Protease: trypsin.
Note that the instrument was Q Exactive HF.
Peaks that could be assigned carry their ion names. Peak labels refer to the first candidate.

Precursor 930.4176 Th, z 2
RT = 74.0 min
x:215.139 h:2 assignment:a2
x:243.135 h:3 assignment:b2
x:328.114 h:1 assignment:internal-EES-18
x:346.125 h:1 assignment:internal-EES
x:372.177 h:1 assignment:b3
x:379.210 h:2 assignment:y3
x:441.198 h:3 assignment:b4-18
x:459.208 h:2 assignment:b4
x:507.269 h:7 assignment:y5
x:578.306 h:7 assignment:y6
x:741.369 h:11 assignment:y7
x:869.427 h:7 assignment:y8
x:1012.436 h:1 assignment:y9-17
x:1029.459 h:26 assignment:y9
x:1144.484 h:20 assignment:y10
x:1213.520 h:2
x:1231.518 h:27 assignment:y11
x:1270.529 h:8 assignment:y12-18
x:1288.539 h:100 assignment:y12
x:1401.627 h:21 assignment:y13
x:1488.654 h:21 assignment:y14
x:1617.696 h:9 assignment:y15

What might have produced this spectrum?
IEESLGSDC(cam)QYAGAGFR (confident, 99%)

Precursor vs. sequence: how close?
The expected m/z is 930.4151, making the error +2.7 ppm.